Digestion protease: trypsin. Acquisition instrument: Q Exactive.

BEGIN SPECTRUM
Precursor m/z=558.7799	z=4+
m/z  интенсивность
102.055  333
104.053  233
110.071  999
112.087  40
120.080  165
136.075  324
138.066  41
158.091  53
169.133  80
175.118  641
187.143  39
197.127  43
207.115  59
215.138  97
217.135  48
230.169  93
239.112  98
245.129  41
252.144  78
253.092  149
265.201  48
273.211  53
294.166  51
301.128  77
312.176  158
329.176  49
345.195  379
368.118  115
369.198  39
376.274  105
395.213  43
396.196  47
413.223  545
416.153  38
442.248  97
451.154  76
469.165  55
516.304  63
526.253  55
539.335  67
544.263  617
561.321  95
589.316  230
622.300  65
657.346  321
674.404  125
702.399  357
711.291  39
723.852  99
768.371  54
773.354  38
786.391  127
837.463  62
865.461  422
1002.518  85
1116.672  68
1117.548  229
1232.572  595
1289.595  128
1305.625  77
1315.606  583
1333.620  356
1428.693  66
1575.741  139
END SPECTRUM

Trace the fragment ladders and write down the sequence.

Precursor record: m/z 558.7799 | charge 4+ | neutral mass 2231.090 Da.

Beginning at water plus a proton (19.018), read the y ions from the C-terminus:
y1 175.118: +156.100 = R
y2 312.176: +137.058 = H
y3 413.223: +101.047 = T
y4 544.263: +131.040 = M
y5 657.346: +113.083 = L/I
y6 786.391: +129.045 = E
Remaining mass between the last y ion and MH+: 1445.71 = unidentified residues

b series, N-terminal residue first, counted from a proton (1.007):
b1 345.195: +344.188 = D with the terminal +229.16
b2 442.248: +97.053 = P
b3 589.316: +147.068 = F
b4 702.399: +113.083 = L/I
b5 865.461: +163.062 = Y
b6 1002.518: +137.057 = H
b7 1117.548: +115.030 = D
b8 1232.572: +115.024 = D
b9 1333.620: +101.048 = T
b11 1575.741: +242.121 = a gap (could be E + L/I, or N + Q, in either order)

Given the precursor mass, the b ion at 1333.620 and the y ion at 786.391 break bonds that are 113.09 apart: L/I

The matched peptide is [+229.1629]-DPFLYHDDTLELMTHR, calculated mass 2231.088 Da. Telling L from I takes more than these masses.

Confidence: 99%
Fragment assignments: 102.055: immonium E, 104.053: immonium M, 110.071: immonium H, 112.087: immonium R-NH3, 120.080: immonium F, 136.075: immonium Y, 158.091: y1-NH3, 175.118: y1, 187.143: internal-TL-CO, 197.127: internal-TL-H2O, 207.115: y3++, 215.138: internal-TL, 230.169: tag ion, 239.112: internal-TH, 245.129: internal-PF, 253.092: internal-HD, 294.166: y2-H2O, 301.128: internal-YH, 312.176: y2, 329.176: y5++, 345.195: b1, 368.118: internal-HDD, 395.213: y3-H2O, 396.196: y3-NH3, 413.223: y3, 416.153: internal-YHD, 442.248: b2, 469.165: internal-HDDT, 526.253: y4-H2O, 544.263: y4, 561.321: a3, 589.316: b3, 657.346: y5, 674.404: a4, 702.399: b4, 723.852: b10++, 768.371: y6-H2O, 773.354: internal-PFLYHD, 786.391: y6, 837.463: a5, 865.461: b5, 1002.518: b6, 1117.548: b7, 1232.572: b8, 1305.625: a9, 1315.606: b9-H2O, 1333.620: b9, 1428.693: b10-H2O, 1575.741: b11